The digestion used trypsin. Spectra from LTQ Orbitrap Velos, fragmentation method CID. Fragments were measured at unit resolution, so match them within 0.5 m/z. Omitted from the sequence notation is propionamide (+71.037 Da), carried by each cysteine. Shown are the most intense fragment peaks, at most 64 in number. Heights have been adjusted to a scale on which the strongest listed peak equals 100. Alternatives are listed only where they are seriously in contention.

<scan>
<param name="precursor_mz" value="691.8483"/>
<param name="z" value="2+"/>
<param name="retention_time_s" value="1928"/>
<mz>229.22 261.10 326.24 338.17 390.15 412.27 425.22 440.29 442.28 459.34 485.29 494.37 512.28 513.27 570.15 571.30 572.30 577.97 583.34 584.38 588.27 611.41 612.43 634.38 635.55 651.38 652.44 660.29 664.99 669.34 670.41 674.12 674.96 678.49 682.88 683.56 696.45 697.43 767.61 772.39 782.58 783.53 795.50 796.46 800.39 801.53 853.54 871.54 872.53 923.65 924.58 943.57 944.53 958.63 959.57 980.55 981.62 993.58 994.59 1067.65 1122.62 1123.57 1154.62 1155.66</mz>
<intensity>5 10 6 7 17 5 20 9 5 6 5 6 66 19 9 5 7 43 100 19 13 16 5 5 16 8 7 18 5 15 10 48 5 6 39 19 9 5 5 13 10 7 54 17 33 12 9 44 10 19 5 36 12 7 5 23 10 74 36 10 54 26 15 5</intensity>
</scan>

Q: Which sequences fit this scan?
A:
1) LDSSGQVIASSYR (firm)

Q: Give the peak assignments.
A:
* 338.17 = y2
* 425.22 = y3
* 512.28 = y4
* 583.34 = y5
* 696.45 = y6
* 795.50 = y7
* 923.65 = y8
* 980.55 = y9
* 1067.65 = y10
* 1154.62 = y11
* 577.97 = y11²⁺
* 635.55 = y12²⁺
* 229.22 = b2
* 588.27 = b6
* 800.39 = b8
* 871.54 = b9
* 958.63 = b10
* 494.37 = y4-H2O
* 678.49 = y6-H2O
* 442.28 = b5-H2O
* 669.34 = b7-H2O
* 853.54 = b9-H2O
* 682.88 = precursor-H2O²⁺
* 513.27 = y4+i
* 584.38 = y5+i
* 697.43 = y6+i
* 796.46 = y7+i
* 801.53 = b8+i
* 872.53 = b9+i
* 924.58 = y8+i
* 959.57 = b10+i
* 981.62 = y9+i
* 1155.66 = y11+i

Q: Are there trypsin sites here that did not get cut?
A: It has none.

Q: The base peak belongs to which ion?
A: m/z 583.34 is y5: the last 5 residues (ASSYR), charge 1+.

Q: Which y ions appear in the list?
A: y2, y3, y4, y5, y6, y7, y8, y9, y10, y11 and y12.

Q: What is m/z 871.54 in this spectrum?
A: The ion b9 accounts for m/z 871.54: the first 9 residues (LDSSGQVIA), charge 1+.